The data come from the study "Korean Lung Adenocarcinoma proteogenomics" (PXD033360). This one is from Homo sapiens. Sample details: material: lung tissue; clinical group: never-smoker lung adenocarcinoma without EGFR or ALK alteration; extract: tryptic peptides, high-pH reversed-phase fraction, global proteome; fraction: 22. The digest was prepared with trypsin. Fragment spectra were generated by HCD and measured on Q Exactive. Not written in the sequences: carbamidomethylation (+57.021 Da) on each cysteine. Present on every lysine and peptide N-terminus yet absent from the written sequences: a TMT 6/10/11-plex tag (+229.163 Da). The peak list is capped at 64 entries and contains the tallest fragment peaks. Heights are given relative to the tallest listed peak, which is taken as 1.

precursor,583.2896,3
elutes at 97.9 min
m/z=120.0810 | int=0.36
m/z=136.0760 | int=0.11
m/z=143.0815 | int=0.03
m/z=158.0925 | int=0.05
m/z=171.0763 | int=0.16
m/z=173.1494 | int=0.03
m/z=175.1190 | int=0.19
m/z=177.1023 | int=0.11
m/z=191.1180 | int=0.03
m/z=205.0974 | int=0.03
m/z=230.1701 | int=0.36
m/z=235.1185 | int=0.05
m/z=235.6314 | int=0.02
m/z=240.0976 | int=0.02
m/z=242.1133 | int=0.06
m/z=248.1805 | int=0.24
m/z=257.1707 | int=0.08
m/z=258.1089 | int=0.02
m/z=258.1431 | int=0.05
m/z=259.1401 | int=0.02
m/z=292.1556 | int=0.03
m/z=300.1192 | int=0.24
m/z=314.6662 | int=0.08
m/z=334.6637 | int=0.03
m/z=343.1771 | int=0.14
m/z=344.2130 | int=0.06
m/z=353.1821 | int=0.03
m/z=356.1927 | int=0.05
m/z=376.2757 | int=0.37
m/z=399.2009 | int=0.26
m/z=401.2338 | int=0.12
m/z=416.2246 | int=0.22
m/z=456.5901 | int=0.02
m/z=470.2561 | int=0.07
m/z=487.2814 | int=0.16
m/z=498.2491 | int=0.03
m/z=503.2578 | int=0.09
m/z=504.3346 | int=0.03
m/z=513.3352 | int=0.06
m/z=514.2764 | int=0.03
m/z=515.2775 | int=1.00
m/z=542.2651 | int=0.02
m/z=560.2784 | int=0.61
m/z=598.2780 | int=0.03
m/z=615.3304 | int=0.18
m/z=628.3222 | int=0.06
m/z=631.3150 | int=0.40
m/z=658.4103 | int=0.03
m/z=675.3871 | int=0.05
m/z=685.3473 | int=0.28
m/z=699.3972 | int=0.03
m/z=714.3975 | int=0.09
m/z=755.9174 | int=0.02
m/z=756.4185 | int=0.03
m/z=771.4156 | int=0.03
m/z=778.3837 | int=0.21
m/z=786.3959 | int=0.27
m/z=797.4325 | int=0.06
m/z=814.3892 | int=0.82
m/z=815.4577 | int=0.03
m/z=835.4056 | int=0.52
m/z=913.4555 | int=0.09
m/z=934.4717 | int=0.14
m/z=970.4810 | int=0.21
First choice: NGNP[Oxidation]GEVGFAGSP[Oxidation]GAR (likely)
Fragment matches: 120.0810 = Imm-F | 143.0815 = internal P[Oxidation]G-28 | 158.0925 = y_1-17 | 171.0763 = internal P[Oxidation]G | 175.1190 = y_1 | 177.1023 = internal GF-28 | 205.0974 = internal GF | 230.1701 = intact tag | 240.0976 = internal GSP[Oxidation]-18 | 242.1133 = internal P[Oxidation]GA | 258.1089 = internal GSP[Oxidation] | 300.1192 = internal P[Oxidation]GE | 344.2130 = b_1 | 399.2009 = y_4-17 | 401.2338 = b_2 | 416.2246 = y_4 | 487.2814 = a_3 | 498.2491 = b_3-17 | 503.2578 = y_5 | 515.2775 = b_3 | 542.2651 = y_6-18 | 560.2784 = y_6 | 628.3222 = b_4 | 631.3150 = y_7 | 685.3473 = b_5 | 778.3837 = y_8 | 786.3959 = a_6 | 814.3892 = b_6 | 835.4056 = y_9 | 913.4555 = b_7 | 934.4717 = y_10 | 970.4810 = b_8